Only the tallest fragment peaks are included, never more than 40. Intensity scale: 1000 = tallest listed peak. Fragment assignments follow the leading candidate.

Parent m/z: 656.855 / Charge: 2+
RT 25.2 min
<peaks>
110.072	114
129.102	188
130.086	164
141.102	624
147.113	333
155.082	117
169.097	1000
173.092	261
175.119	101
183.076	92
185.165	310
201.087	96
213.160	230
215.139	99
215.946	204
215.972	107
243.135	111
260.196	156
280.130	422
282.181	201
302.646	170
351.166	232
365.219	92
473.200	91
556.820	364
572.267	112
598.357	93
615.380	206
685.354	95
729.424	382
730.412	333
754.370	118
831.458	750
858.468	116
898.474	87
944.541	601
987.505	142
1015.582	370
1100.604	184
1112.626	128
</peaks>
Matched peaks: y1 +K 147.113, y2 +I 260.196, y5 +QQV 615.380, y6 +D 730.412, y7 +T 831.458, y8 +L 944.541, y9 +A 1015.582, y10 +P 1112.626, y10++ 556.820, b2 +EA 201.087, y1-H2O 129.102, y1-NH3 130.086, y5-NH3 598.357, b2-H2O 183.076, b3-H2O 280.130, b4-H2O 351.166, a2 173.092, int(AP-CO) 141.102, int(AP) 169.097, int(VI-CO) 185.165, int(VI) 213.160, int(LT) 215.139, int(PAL) 282.181, int(TDQQ) 473.200
Leading candidate: EAPALTDQQVIK
Probability correct: 0.90
Modifications: none; Bonds covered: 8 of 11; From protein: Dolichyl-diphosphooligosaccharide--protein glycosyltransferase subunit 2 (EmuJ_000365000, A0A068Y2B5); Precursor neutral mass: 1311.695 Da; Order not fixed by the main ion series: E1-A2, Q8-V10

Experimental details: The sample was sourced from Echinococcus multilocularis. The enzyme used for digestion was trypsin. Spectra were acquired by HCD fragmentation.